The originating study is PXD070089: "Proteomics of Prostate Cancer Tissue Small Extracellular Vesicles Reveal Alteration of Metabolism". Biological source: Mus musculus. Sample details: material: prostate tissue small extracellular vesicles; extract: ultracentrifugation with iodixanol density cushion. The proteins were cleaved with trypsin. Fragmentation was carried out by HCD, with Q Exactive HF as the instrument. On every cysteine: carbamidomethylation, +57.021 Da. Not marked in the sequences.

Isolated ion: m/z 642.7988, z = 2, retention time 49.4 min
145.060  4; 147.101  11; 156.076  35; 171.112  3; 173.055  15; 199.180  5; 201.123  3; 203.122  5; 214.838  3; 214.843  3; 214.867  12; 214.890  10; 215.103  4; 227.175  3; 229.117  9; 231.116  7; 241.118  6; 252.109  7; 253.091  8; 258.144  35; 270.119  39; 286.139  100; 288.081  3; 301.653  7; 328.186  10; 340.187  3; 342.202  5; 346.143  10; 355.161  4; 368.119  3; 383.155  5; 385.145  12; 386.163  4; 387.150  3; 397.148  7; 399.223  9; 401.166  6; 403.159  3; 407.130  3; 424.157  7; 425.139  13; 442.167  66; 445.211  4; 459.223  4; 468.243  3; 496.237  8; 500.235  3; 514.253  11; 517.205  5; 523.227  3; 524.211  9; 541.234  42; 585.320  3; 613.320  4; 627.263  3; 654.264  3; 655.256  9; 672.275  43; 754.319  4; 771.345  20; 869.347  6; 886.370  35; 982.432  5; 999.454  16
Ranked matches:
  DGLLDVMVGDNH (99%)
Monoisotopic mass: 1283.5816 Da
Bonds covered: 10 of 11
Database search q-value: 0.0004
Measured neutral mass: 1283.583 Da
Cleavage: one end was not made by the enzyme
Order not fixed by the main ion series: D1-G2
Assignments:
145.060 a2
156.076 y1
171.112 int. GL
173.055 b2
199.180 int. LL-CO
201.123 int. LD-CO
203.122 int. VM-CO
215.103 int. DV
227.175 int. LL
229.117 int. LD
231.116 int. VM
252.109 y2-H2O
253.091 y2-NH3
258.144 a3
270.119 y2
286.139 b3
328.186 int. LDV
342.202 int. LLD
346.143 int. DVM
368.119 y3-NH3
385.145 y3
386.163 int. VGDN
399.223 b4
424.157 y4-H2O
425.139 y4-NH3
442.167 y4
445.211 int. DVMV
459.223 int. LDVM
496.237 b5-H2O
500.235 y9^2
514.253 b5
523.227 y5-H2O
524.211 y5-NH3
541.234 y5
585.320 a6
613.320 b6
654.264 y6-H2O
672.275 y6
754.319 y7-NH3
771.345 y7
869.347 y8-NH3
886.370 y8
982.432 y9-NH3
999.454 y9